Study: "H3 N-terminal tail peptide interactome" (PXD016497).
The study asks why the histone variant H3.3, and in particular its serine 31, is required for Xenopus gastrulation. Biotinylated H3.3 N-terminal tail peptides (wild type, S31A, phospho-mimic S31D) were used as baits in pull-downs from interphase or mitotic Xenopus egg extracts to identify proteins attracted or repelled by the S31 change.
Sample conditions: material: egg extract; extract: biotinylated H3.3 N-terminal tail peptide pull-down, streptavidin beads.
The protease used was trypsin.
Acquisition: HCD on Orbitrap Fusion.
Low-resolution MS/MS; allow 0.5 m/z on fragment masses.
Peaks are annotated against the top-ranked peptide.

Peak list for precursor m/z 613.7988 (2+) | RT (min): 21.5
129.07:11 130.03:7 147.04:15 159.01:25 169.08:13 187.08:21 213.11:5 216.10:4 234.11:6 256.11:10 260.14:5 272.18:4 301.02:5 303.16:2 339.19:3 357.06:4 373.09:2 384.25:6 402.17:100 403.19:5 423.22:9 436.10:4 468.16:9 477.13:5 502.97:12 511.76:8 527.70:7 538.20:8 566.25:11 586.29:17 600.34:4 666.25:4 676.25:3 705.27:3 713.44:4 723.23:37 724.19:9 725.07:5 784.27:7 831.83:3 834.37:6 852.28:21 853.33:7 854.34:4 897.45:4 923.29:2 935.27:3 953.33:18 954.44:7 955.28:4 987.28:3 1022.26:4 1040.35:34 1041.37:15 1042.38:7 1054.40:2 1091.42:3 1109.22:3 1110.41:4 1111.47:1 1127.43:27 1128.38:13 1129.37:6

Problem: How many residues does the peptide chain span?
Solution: It has 11 residues.

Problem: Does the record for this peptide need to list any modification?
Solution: No.

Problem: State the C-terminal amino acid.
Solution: Lysine, symbol K.

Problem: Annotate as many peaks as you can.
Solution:
y1 147.04
y2 260.14
y3 423.22
y4 538.20
y5 666.25
y6 723.23
y7 852.28
y8 953.33
y8 2+ 477.13
y9 1040.35
y10 1127.43
b2 187.08
y1-H2O 129.07
y6-H2O 705.27
y7-H2O 834.37
y8-H2O 935.27
y8-H2O 2+ 468.16
y10-NH3 1110.41
b2-H2O 169.08
b3-H2O 256.11
b4-H2O 357.06
a2 159.01
y6 iso1 724.19
y7 iso1 853.33
y8 iso1 954.44
y9 iso1 1041.37
y10-NH3 iso1 1111.47
y10 iso1 1128.38

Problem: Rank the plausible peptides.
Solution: VSSTEGQDYLK
Match confidence: firm, 99%

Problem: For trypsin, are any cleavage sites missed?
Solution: Missed sites: 0.

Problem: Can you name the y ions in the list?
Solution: y1, y2, y3, y4, y5, y6, y7, y8, y9 and y10.